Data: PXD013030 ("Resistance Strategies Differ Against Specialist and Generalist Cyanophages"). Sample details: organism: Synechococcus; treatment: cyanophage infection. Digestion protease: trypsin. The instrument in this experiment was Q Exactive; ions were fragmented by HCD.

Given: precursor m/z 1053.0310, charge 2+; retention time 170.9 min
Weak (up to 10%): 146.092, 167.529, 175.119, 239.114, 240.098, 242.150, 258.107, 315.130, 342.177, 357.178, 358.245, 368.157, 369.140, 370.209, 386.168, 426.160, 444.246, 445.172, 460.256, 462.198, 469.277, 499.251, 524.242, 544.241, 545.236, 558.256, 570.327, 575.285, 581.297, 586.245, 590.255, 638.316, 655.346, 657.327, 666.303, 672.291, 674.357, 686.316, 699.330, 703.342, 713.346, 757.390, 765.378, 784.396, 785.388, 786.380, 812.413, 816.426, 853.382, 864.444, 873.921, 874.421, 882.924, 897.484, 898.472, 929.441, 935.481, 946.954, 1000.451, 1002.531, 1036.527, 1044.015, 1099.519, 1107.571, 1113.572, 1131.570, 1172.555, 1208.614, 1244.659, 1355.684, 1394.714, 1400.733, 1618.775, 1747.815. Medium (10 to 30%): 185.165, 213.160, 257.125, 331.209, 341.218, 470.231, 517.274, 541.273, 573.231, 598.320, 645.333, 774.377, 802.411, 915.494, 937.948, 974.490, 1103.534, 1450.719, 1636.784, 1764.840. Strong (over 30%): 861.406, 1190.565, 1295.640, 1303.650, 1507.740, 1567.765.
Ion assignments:
mz,ion
175.119,y1
331.209,y3
460.256,y4
517.274,y5
645.333,y6
774.377,y7
861.406,y8
974.490,y9
1103.534,y10
1190.565,y11
1303.650,y12
1450.719,y13
1507.740,y14
1636.784,y15
1764.840,y16
882.924,y16 2+
946.954,y17 2+
213.160,b2
341.218,b3
469.277,b4
598.320,b5
655.346,b6
802.411,b7
915.494,b8
1002.531,b9
1131.570,b10
1244.659,b11
1172.555,y11-H2O
1618.775,y15-H2O
1747.815,y16-NH3
873.921,y16-H2O 2+
937.948,y17-H2O 2+
581.297,b5-NH3
638.316,b6-NH3
784.396,b7-H2O
785.388,b7-NH3
897.484,b8-H2O
898.472,b8-NH3
185.165,a2
570.327,a5
1044.015,precursor-H2O 2+
240.098,QE-H2O internal
242.150,LQ internal
257.125,QQ internal
258.107,QE internal
315.130,QEG internal
368.157,QQE-H2O internal
370.209,LQQ internal
386.168,QQE internal
462.198,QEGF internal
499.251,LQQE internal
874.421,y16-H2O 2+ iso1
Ranking:
- VLQQEGFISEISEQGEGVR: firm, 99%
Error: +1.8 ppm
Explained intensity: 71%
Bonds covered: 16 of 18
Neutral mass: 2104.047 Da